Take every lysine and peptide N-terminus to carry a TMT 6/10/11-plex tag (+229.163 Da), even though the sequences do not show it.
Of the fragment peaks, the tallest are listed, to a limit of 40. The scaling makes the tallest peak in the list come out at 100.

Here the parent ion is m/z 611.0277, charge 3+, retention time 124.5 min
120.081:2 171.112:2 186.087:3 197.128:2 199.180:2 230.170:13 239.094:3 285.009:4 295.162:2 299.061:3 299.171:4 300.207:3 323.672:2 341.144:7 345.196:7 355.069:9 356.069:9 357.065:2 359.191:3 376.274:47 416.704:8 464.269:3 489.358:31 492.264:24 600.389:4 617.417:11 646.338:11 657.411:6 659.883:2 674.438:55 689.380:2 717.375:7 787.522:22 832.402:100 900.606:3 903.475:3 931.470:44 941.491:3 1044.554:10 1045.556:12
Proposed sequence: DFPGADVILGQLK
Chance of being right: 0.99
Alternatives: none close
Chemical formula: C79[13C]8H141N17[15N]2O23 | Theoretical neutral mass: 1830.0657 Da | Precursor mass error: -2.4 ppm | Explained intensity: 89% | Bond coverage: 11 of 12 | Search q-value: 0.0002 | Source protein: Aminomethyltransferase (Gcst, Q5BII9) | Location: 303-315 | Observed mass: 1830.061 Da
Identified fragments:
832.402 → b6+
674.438 → y4+
376.274 → y1+
931.470 → b7+
489.358 → y2+
492.264 → b2+
787.522 → y5+
230.170 → intact tag
1045.556 → b8+ isotope
646.338 → b4+
617.417 → y3+
1044.554 → b8+
341.144 → int(PGAD)
717.375 → b5+
345.196 → b1+
657.411 → y4-NH3+
299.171 → int(LGQ)
600.389 → y3-NH3+
464.269 → a2+
903.475 → a7+
186.087 → int(GQ)
900.606 → y6+
171.112 → int(LG)
120.081 → imm F
689.380 → a5+

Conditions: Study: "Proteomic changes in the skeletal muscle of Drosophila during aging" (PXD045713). Species sampled: Drosophila melanogaster. Experimental condition: run type: fraction series; strain: w1118; material: thorax (skeletal muscle), male; mixed conditions: age 1 week and 8 weeks; fraction: 1. Protein cleavage by trypsin. Fragmentation was carried out by HCD, with Orbitrap Fusion as the instrument.